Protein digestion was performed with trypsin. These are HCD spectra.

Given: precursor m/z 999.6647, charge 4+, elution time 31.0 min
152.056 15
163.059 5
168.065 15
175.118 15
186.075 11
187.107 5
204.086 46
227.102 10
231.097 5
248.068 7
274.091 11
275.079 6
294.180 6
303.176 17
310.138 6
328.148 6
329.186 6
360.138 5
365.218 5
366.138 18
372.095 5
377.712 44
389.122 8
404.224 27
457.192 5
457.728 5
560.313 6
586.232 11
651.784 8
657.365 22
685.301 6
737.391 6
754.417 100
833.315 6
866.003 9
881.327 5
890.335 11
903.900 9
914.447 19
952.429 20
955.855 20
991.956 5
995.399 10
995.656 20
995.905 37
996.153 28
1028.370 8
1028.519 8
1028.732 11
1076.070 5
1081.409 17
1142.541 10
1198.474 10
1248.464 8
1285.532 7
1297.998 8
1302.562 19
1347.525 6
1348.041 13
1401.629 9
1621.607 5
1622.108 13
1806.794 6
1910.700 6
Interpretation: SC(cam)KPC(cam)PC(cam)HN(deam)GFSC(cam)SVMPETEEVVC(cam)NNC(cam)PPGVTGAR
Confidence: very low, 30%
Measured neutral mass: 3994.630 Da
Identified fragments:
175.118	y1
187.107	internal SV
227.102	internal PE
231.097	internal ET
248.068	b2
275.079	internal C(cam)N
303.176	y3
310.138	internal PET-H2O
328.148	internal PET
329.186	y7^2
360.138	internal ETE
377.712	y8^2
389.122	internal C(cam)NN
404.224	y4
457.192	internal PETE
457.728	y9^2
560.313	y6
586.232	internal PETEE
651.784	y12^2
657.365	y7
685.301	internal PETEEV
737.391	y8-NH3
754.417	y8
881.327	b15-H2O^2
890.335	b7
914.447	y9
955.855	b16^2
995.399	prec-NH3^4
995.656	prec-NH3^4 iso1
995.905	prec-NH3^4 iso2
996.153	prec-NH3^4 iso3
1081.409	b27^3
1142.541	y11
1248.464	b21^2
1285.532	y12-NH3
1297.998	b22^2
1302.562	y12
1347.525	b23^2
1401.629	y13
1621.607	b27^2
1622.108	b27^2 iso1
1910.700	b16